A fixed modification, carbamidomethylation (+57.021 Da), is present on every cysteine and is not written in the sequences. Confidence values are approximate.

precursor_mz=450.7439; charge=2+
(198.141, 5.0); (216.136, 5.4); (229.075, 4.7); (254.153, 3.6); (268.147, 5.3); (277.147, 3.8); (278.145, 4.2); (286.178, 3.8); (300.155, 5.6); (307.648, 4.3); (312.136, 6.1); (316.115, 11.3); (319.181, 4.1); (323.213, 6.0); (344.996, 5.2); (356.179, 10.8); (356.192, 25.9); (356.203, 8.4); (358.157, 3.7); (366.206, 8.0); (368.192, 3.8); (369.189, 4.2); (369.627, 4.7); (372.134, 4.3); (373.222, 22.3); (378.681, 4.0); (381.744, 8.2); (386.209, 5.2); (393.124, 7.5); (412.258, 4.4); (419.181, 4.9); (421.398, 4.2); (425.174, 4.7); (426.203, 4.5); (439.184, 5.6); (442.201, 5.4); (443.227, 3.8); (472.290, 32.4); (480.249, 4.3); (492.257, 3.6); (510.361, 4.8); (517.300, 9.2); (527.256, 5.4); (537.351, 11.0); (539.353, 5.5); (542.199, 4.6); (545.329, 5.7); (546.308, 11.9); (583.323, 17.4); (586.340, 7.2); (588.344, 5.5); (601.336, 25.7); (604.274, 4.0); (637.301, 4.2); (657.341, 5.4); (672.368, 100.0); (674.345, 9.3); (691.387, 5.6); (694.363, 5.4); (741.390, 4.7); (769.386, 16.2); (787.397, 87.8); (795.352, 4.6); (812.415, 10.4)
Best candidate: LDAEVPTR
Certainty: 0.99
Mods: none; Explained intensity: 53%; Cleavages seen: 5 of 7; Residues the ladder does not order: P6-R8
Fragment ions:
y6: 672.368
y7: 787.397
y4: 472.290
y3-NH3: 356.192
y5: 601.336
y3: 373.222
y5-H2O: 583.323
y7-H2O: 769.386
int DAE: 316.115
b3: 300.155

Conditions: The proteins underwent trypsin digestion. These spectra were measured on timsTOF Pro.